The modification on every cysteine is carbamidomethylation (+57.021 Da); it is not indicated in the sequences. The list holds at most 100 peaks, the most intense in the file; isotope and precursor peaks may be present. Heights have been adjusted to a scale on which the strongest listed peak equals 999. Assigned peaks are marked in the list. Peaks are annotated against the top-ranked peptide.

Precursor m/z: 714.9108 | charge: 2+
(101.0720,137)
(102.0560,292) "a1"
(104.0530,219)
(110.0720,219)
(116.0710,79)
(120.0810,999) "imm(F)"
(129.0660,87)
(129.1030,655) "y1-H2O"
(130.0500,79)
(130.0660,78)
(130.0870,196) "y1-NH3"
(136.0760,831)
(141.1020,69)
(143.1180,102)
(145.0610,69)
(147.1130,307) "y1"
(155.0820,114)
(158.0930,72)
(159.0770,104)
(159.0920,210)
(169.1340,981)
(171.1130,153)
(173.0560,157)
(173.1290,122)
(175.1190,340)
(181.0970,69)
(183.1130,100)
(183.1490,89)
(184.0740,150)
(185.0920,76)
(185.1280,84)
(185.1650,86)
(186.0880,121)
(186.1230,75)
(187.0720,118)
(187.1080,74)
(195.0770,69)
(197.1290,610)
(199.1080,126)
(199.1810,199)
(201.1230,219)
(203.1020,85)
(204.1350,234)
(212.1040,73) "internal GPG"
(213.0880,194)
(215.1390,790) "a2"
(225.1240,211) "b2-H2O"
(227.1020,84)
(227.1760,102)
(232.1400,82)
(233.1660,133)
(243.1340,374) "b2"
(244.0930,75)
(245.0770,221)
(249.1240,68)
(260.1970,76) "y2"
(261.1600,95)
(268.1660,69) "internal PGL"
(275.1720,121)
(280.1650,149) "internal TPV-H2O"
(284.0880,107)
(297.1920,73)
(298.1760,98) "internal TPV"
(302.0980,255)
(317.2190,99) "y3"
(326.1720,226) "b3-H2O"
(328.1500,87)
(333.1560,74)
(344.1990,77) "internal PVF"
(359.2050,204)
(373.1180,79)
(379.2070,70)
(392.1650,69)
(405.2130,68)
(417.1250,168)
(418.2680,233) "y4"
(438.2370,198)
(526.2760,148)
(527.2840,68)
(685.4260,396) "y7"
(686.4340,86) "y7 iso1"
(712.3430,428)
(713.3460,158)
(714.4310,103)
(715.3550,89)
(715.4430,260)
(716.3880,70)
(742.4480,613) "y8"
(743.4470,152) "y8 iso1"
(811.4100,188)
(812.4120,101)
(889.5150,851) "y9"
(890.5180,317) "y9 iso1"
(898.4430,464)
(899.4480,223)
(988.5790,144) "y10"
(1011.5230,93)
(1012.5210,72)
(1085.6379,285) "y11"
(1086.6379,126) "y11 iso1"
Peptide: ELTPVFGPGLTGLK (almost certain)
Calculated mass: 1427.8024 Da | Precursor error: +3.2 ppm | Explained intensity: 40% | Taxon: Neurospora crassa | Observed mass: 1427.807 Da

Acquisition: The specimen is from Neurospora crassa. Recorded for this sample: strain: FGSC 2489; genotype: wild type; medium: Vogel's salts, pre-grown on 2% sucrose; treatment: D-galacturonic acid + L-rhamnose; dose: 1 mM each; time: 2 minute. Digestion enzyme: trypsin. Run on Q Exactive.